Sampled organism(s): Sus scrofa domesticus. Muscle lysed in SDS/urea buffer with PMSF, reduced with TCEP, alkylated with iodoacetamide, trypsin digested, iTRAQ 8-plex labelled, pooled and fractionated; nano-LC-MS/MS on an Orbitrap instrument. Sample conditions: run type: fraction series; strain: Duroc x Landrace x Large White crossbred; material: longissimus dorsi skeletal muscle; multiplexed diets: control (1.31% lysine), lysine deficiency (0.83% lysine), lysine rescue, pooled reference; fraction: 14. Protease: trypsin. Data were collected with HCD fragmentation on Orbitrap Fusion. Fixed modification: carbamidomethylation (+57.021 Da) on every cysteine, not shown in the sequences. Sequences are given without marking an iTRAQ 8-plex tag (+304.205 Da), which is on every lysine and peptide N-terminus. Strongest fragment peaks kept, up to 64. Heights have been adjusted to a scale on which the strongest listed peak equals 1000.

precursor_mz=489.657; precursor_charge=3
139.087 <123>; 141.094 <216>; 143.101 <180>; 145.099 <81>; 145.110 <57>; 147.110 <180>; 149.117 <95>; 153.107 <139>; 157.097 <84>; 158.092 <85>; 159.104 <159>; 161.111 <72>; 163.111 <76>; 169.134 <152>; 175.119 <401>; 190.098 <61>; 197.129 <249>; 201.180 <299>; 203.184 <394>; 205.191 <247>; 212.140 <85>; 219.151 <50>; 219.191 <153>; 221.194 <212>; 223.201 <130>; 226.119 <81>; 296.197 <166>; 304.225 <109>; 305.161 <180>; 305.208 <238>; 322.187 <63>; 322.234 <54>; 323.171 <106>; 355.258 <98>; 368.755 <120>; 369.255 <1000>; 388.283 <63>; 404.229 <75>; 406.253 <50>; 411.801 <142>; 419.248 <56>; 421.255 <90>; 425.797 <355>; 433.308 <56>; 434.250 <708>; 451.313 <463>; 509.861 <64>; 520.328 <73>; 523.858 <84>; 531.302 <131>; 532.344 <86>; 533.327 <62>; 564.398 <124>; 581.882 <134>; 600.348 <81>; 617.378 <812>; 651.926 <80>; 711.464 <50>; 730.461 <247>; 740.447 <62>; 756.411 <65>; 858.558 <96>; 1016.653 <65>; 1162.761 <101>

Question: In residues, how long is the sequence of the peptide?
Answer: Length: 7 residues.

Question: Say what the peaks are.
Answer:
y1 175.119
y2 322.187
y3 421.255
y4 520.328
y5 617.378
y6 730.461
b1^2+ 369.255
b2^2+ 425.797
b4^2+ 523.858
y1-NH3 158.092
y2-NH3 305.161
y3-NH3 404.229
y5-NH3 600.348
b5-H2O^2+ 564.398
int PVV 296.197

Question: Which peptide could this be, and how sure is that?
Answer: KIPVVFR [0.99]

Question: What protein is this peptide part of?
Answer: S-formylglutathione hydrolase (ESD, Q9GJT2), residues 247 to 253 (not unique: other genes encoding it, 8).

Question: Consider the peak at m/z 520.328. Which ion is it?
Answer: The ion y4 gives the peak at m/z 520.328; it corresponds to the last 4 residues (VVFR), charge 1+.